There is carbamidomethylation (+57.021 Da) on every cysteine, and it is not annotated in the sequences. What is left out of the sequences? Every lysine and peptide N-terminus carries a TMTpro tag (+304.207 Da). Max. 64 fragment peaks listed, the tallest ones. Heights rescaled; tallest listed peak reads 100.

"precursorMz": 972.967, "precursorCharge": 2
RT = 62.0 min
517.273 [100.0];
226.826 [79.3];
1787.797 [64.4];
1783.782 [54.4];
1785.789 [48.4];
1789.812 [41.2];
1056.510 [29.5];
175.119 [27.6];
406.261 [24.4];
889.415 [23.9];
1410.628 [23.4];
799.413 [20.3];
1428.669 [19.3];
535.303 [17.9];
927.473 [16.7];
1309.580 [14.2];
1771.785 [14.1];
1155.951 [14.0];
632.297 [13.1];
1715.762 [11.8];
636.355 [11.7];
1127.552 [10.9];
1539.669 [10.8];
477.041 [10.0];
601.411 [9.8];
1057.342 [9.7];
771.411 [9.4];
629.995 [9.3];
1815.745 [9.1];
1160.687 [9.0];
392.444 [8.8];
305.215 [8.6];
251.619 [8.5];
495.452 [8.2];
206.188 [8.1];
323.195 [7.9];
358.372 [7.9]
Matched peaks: 175.12 -> y1, 517.27 -> y4, 632.30 -> y5, 889.42 -> y7, 1309.58 -> y10, 1410.63 -> y11, 1539.67 -> y12, 406.26 -> b1, 535.30 -> b2, 636.36 -> b3, 799.41 -> b4, 927.47 -> b5, 1056.51 -> b6, 1127.55 -> b7, 1428.67 -> b9, 305.22 -> cleaved tag
Proposed sequence: TETYQEAWDLNDR
Reliability: 99%
Competing matches: n/a
Chemical formula: C78[13C]7H126N20[15N]2O30 | Bond coverage: 10 of 12 | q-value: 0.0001 | Protein's organism: Bdellovibrio bacteriovorus | Residues whose order the peaks leave open: L10-D12

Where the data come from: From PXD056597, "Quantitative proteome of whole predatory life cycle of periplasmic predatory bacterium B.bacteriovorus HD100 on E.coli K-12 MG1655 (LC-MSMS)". Species of origin: Bdellovibrio bacteriovorus HD100. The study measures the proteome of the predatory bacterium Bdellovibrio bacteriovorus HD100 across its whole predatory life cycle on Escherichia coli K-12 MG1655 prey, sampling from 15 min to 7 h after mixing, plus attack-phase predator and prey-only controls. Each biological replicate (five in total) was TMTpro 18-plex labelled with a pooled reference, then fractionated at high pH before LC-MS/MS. Sample conditions: strain: HD100 and K-12 MG1655; material: cell pellet; genotype: wild type; medium: Ca/HEPES buffer. Proteins were subjected to digestion with trypsin. MS used: Orbitrap Fusion Lumos.